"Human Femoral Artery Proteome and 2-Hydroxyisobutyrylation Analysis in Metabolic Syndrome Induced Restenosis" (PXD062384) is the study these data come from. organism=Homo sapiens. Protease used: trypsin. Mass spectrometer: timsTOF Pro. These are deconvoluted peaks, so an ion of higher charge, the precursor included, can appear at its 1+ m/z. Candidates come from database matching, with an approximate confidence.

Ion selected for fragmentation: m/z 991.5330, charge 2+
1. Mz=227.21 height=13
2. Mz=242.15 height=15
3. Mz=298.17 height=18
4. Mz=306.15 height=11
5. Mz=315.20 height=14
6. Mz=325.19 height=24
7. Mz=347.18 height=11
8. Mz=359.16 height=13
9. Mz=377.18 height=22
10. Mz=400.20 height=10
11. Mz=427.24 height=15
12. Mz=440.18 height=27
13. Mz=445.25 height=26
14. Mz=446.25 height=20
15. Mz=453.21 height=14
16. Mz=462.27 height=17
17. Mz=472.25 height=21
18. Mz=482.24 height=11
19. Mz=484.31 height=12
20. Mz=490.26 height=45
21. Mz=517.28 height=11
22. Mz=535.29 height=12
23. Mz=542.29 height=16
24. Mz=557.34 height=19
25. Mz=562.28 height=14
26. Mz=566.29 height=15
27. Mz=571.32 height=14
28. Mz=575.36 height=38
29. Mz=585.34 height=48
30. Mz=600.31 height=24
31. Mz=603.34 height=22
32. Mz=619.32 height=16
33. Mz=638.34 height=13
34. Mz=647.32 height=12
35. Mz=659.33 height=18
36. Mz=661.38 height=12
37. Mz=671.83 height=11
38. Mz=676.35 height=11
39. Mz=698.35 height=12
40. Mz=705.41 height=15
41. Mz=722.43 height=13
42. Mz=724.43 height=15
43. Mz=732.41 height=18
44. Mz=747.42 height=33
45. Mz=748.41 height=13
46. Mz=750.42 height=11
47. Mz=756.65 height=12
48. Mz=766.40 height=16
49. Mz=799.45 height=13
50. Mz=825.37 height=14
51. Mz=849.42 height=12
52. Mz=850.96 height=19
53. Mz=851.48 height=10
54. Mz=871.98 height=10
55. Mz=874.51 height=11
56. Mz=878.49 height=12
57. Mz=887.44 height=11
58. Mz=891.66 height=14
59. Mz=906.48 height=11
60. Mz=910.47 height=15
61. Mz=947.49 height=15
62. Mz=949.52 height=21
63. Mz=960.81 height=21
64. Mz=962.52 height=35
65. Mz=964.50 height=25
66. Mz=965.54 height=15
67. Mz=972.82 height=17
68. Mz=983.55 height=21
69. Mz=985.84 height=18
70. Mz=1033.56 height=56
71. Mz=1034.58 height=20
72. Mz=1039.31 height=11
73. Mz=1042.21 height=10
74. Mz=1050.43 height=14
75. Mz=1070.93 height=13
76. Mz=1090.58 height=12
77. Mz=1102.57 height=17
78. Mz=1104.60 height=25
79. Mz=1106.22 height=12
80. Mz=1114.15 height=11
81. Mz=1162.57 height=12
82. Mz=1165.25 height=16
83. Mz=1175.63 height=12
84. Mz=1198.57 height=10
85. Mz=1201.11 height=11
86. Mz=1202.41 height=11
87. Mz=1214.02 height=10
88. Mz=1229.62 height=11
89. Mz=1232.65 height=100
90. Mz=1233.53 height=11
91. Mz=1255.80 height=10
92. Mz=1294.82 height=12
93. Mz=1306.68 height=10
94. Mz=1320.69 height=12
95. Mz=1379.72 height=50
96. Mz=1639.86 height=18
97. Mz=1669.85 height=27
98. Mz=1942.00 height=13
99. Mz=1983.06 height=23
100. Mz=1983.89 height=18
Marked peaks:
  747.42 y7
  962.52 y9
  1033.56 y10
  517.28 y10²⁺
  1104.60 y11
  1175.63 y12
  1232.65 y13
  1379.72 y14
  1639.86 y16
  242.15 b3
  490.26 b5
  603.34 b6
  750.42 b7
  878.49 b9
  949.52 b10
  947.49 y19-NH3²⁺
  325.19 b4-H2O
  472.25 b5-H2O
  585.34 b6-H2O
  732.41 b7-H2O
  462.27 a5
  575.36 a6
  722.43 a7
  306.15 internal-GTF
  347.18 internal-FGAA
Proposed peptide: AIGTFLFGAAASQSLTDIAK, probability 0.99
PTMs: none | Molecular formula: C90H144N22O28 | Precursor error: -0.3 ppm | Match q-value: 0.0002 | Protein match: Phospholipid phosphatase 1 (PLPP1, O14494) | Location: 101-120 | Taxon: Homo sapiens | Observed mass: 1981.051 Da